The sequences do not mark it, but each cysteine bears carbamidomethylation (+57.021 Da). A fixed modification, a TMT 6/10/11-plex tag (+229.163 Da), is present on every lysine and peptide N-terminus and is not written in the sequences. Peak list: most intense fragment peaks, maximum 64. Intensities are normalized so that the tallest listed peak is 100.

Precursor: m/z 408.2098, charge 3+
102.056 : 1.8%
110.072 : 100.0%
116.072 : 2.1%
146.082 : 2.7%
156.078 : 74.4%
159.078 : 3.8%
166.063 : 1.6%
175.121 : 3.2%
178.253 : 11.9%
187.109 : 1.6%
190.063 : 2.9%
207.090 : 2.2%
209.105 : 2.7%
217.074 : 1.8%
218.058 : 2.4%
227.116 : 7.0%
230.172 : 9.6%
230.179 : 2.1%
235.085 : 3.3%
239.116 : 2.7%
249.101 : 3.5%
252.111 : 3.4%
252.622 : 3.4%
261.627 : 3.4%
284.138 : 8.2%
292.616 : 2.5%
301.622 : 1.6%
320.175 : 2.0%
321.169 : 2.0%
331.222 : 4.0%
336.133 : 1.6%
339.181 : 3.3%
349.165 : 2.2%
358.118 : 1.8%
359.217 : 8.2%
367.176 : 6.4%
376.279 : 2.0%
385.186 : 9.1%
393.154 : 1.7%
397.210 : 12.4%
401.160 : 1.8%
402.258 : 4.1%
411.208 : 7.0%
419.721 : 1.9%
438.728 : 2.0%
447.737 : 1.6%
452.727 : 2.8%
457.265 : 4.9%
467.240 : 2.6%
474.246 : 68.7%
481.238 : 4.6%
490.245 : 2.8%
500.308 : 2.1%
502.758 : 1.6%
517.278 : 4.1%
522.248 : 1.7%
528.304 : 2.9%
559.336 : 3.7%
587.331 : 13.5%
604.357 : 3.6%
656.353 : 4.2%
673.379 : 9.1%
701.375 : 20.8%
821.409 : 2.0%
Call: EDLNHTGAH (prob. 99%)
Precursor error: +11.0 ppm | Bonds covered: 8 of 8 | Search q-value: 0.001 | Protein match: Tryptophan synthase beta chain (trpB, B8FVH6) | Taxon: Desulfitobacterium hafniense | Specificity: one end was not made by the enzyme
Peaks accounted for: 102.06 (E immonium) | 110.07 (H immonium) | 156.08 (y1+) | 159.08 (int(TG)) | 209.11 (y2-H2O+) | 227.12 (y2+) | 230.17 (intact tag) | 239.12 (int(HT)) | 252.11 (int(NH)) | 252.62 (y5-H2O++) | 261.63 (y5++) | 284.14 (y3+) | 331.22 (a1+) | 359.22 (b1+) | 367.18 (y4-H2O+) | 385.19 (y4+) | 411.21 (b5-NH3++) | 419.72 (b5++) | 474.25 (b2+) | 490.25 (b7-NH3++) | 522.25 (y5+) | 559.34 (a3+) | 587.33 (b3+) | 673.38 (a4+) | 701.38 (b4+) | 821.41 (b5-NH3+)

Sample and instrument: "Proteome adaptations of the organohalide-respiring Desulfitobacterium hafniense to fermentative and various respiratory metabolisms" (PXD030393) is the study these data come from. The sample material stems from Desulfitobacterium hafniense DCB-2. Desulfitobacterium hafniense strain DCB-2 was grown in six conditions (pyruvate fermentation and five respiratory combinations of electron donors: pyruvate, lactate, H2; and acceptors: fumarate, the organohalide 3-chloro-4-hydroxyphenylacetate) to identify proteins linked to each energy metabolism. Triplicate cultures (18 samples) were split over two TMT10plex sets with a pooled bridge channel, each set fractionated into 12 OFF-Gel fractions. Sample details: strain: DCB-2; material: cells; extract: OFF-Gel peptide fraction; fraction: 04. enzyme=trypsin. Recorded with HCD fragmentation (instrument: Orbitrap Fusion Lumos).